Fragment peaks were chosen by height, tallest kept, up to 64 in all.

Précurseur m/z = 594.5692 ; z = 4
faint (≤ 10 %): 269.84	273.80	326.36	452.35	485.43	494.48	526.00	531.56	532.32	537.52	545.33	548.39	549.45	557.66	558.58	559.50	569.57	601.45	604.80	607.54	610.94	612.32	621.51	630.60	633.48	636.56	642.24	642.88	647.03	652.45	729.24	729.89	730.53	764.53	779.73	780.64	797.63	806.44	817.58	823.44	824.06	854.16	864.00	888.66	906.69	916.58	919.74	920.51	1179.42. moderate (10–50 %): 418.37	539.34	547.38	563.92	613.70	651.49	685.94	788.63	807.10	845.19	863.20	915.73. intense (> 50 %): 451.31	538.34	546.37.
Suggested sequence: (itraq8)-LQPSSTSESM(ox)DQLLSK(itraq8)
Reliability: 99%
Alternative assignments: none close
Modifications: an iTRAQ 8-plex tag on the N-terminus, oxidation on M10 and an iTRAQ 8-plex tag on K16
Explained intensity: 61%
Bonds covered: 11 of 15
Order taken from the database: P3-S4, S9-Q12
Interpreted peaks: b2++ 273.80, y3++ 326.36, b1+ 418.37, y1+ 451.31, y1+ iso1 452.35, y2+ 538.34, y2+ iso1 539.34, b2+ 546.37, b2+ iso1 547.38, y8++ 621.51, y3-H2O+ 633.48, y3+ 651.49, y3+ iso1 652.45, y9++ 685.94, y10++ 729.24, b4+ 730.53, y4+ 764.53, b12++ 806.44, b5+ 817.58, y12++ 823.44, b13-H2O++ 854.16, b13++ 863.20, y14++ 915.73

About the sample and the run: Organism: Rattus rattus. Experimental condition: material: INS-1E insulinoma cells; strain: INS-1E. The proteins were cleaved with trypsin. The mass spectrometer used was LTQ Orbitrap Velos, with CID as the fragmentation method. The fragment scans are low resolution (about ±0.5 m/z).